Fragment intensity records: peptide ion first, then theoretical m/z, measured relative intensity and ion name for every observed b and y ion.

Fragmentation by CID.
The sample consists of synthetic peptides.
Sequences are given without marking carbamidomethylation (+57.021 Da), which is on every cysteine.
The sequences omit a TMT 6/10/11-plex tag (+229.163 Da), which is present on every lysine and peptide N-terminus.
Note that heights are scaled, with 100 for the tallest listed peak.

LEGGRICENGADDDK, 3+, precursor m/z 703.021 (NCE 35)
376.276 38 y1
491.303 25 y2
572.803 12 b8 2+
606.330 25 y3
658.335 100 b10 2+
683.311 50 y10 2+
751.367 62 b12 2+
808.880 62 b13 2+
818.383 12 y13 2+
866.394 38 b14 2+
882.905 12 y14 2+

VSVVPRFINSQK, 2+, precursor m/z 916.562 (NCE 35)
329.239 26 b1
376.276 32 y1
416.271 19 b2
504.334 7 y2
515.339 58 b3
561.335 3 y7 2+
564.361 3 b8 2+
591.366 28 y3
609.861 27 y8 2+
614.407 86 b4
659.396 4 y9 2+
664.898 1 b10 2+
705.409 24 y4
708.930 8 y10 2+
711.460 2 b5
728.927 19 b11 2+
752.446 12 y11 2+
818.493 12 y5
867.561 26 b6
965.562 28 y6
1014.630 5 b7
1121.663 5 y7
1127.714 12 b8
1218.716 100 y8
1241.757 22 b9
1317.784 25 y9
1328.789 12 b10
1416.852 11 y10
1456.847 46 b11
1503.885 92 y11

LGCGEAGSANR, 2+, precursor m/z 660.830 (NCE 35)
289.162 2 y2
343.254 30 b1
360.199 4 y3
400.276 13 b2
447.231 6 y4
461.196 4 y9 2+
489.707 4 y10 2+
504.252 13 y5
560.306 17 b3
575.290 91 y6
617.328 26 b4
704.332 4 y7
746.370 100 b5
761.354 22 y8
817.408 30 b6
874.429 22 b7
921.384 19 y9
961.461 26 b8
978.406 91 y10
1032.498 19 b9
1146.541 37 b10

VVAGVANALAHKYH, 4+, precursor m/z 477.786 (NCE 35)
156.077 3 y1
319.140 1 y2
329.239 2 b1
338.703 1 y3 2+
356.877 2 y7 3+
394.891 12 y8 3+
407.232 6 y4 2+
418.570 50 y9 3+
428.307 6 b2
442.751 16 y5 2+
451.593 8 y10 3+
470.600 5 y11 3+
494.279 1 y12 3+
499.344 53 b3
530.668 3 b12 3+
534.811 33 y7 2+
556.366 54 b4
585.022 24 b13 3+
591.833 100 y8 2+
616.869 1 b11 2+
627.351 91 y9 2+
655.434 46 b5
676.398 2 y3
705.396 5 y11 2+
726.471 6 b6

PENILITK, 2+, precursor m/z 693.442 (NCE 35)
352.249 3 y4 2+
376.276 41 y1
408.791 3 y5 2+
456.266 59 b2
465.813 2 y6 2+
477.323 100 y2
530.334 7 y7 2+
570.308 55 b3
590.407 48 y3
683.393 47 b4
703.492 60 y4
796.477 66 b5
816.576 24 y5
909.561 45 b6
930.619 47 y6
1010.608 11 b7
1059.661 10 y7

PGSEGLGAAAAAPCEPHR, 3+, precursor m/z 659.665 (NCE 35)
398.182 24 y6 2+
409.231 7 y3
433.701 9 y7 2+
469.219 5 y8 2+
471.276 2 b3
504.738 4 y9 2+
538.273 2 y4
540.256 3 y10 2+
575.775 1 y11 2+
600.319 4 b4
604.285 2 y12 2+
698.304 4 y5
753.860 2 y15 2+
770.425 5 b6
795.357 100 y6
797.376 8 y16 2+
827.446 7 b7
866.394 27 y7
898.483 9 b8
901.938 7 b17 2+
937.431 19 y8
969.520 7 b9
1008.468 7 y9
1040.557 3 b10
1079.505 2 y10
1111.594 5 b11
1182.632 8 b12

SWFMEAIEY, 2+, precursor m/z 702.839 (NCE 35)
311.124 24 y2
424.208 5 y3
495.245 5 y4
624.288 5 y5
650.350 5 b3
781.390 8 b4
910.433 14 b5
981.470 43 b6
1094.554 100 b7
1223.597 8 b8

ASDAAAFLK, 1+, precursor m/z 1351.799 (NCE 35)
376.276 3 y1
388.239 2 b2
489.360 17 y2
503.266 42 b3
574.303 20 b4
636.428 29 y3
645.341 39 b5
707.465 28 y4
716.378 70 b6
778.502 16 y5
849.540 99 y6
863.446 100 b7
964.567 11 y7
976.530 91 b8
1051.599 34 y8

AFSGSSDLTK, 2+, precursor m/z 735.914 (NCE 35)
301.207 22 b1
376.276 22 y1
448.276 23 b2
477.323 17 y2
535.308 16 b3
590.407 94 y3
592.329 7 b4
679.361 10 b5
705.434 9 y4
766.393 5 b6
792.466 11 y5
879.498 8 y6
881.420 100 b7
936.520 21 y7
994.504 12 b8
1023.552 28 y8
1095.552 11 b9
1170.620 26 y9

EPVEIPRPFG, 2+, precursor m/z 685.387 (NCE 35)
320.160 9 y3
343.703 13 y6 2+
359.213 61 b1
456.266 5 b2
457.758 1 y8 2+
476.262 3 y4
506.285 2 y9 2+
525.811 37 b7 2+
555.334 14 b3
573.314 17 y5
574.337 5 b8 2+
647.871 6 b9 2+
686.398 2 y6
797.461 32 b5
815.441 7 y7
894.513 1 b6
914.509 3 y8
1011.562 100 y9
1050.615 1 b7

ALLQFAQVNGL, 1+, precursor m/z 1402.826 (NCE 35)
414.291 6 b2
527.375 17 b3
655.434 41 b4
802.502 43 b5
873.540 48 b6
876.457 1 y8
1001.598 100 b7
1100.667 87 b8
1102.625 1 y10
1214.709 44 b9
1271.731 18 b10

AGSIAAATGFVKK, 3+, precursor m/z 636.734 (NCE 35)
188.642 3 y1 2+
301.207 23 b1
358.229 6 b2
367.270 13 y2 2+
376.276 39 y1
416.805 33 y3 2+
445.261 35 b3
490.339 24 y4 2+
518.850 38 y5 2+
558.345 63 b4
569.373 76 y6 2+
604.892 28 y7 2+
629.382 33 b5
640.411 4 y8 2+
675.929 100 y9 2+
700.419 60 b6
732.471 47 y10 2+
733.534 53 y2
766.964 95 b12 2+
771.456 41 b7
775.987 75 y11 2+
804.498 77 y12 2+
832.602 75 y3
872.504 36 b8
929.525 15 b9
979.670 16 y4
1036.692 30 y5
1076.594 10 b10
1137.740 17 y6
1175.662 8 b11
1208.777 7 y7
1279.814 5 y8
1350.851 9 y9

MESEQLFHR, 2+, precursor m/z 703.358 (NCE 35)
286.669 2 y4 2+
312.178 11 y2
361.211 23 b1
415.219 2 y6 2+
458.735 6 y7 2+
459.246 16 y3
490.253 64 b2
523.257 3 y8 2+
572.330 18 y4
577.285 30 b3
616.303 27 b8 2+
706.328 1 b4
829.432 21 y6
834.386 52 b5
916.464 76 y7
947.471 60 b6
1045.506 51 y8
1094.539 88 b7
1231.598 100 b8